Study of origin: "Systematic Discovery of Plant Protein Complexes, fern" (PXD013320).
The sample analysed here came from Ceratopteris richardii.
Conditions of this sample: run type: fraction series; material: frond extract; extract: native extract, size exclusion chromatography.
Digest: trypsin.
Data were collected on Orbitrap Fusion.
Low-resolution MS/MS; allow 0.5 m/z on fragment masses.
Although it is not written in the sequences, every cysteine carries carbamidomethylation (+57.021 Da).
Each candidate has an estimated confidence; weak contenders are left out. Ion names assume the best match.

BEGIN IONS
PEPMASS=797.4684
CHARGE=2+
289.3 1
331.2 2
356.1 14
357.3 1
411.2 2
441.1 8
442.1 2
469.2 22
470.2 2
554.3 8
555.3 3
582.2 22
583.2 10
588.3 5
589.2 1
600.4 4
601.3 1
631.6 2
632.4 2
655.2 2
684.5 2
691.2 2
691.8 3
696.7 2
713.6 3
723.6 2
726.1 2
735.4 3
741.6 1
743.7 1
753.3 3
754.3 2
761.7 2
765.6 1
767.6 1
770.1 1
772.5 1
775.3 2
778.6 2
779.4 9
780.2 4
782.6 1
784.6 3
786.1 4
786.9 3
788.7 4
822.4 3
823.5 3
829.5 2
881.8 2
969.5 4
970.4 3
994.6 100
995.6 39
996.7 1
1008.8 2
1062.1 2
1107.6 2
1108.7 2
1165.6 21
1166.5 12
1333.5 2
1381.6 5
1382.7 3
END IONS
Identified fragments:
713.6 → y7
784.6 → y8 +A
1107.6 → y11 +IPL
554.3 → y11++
356.1 → b3-H2O
469.2 → b4-H2O
582.2 → b5-H2O
994.6 → y10 or b9
788.7 → parent-H2O++
357.3 → b3-H2O 13C
470.2 → b4-H2O 13C
583.2 → b5-H2O 13C
1108.7 → y11 13C
Possible sequences: {"EPM(+15.99)LIPLALGLVSPK": "99%"}
Theoretical neutral mass: 1592.9212 Da | Precursor error: +0.7 ppm | Cleavages seen: 3 of 14 | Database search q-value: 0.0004 | Observed mass: 1592.922 Da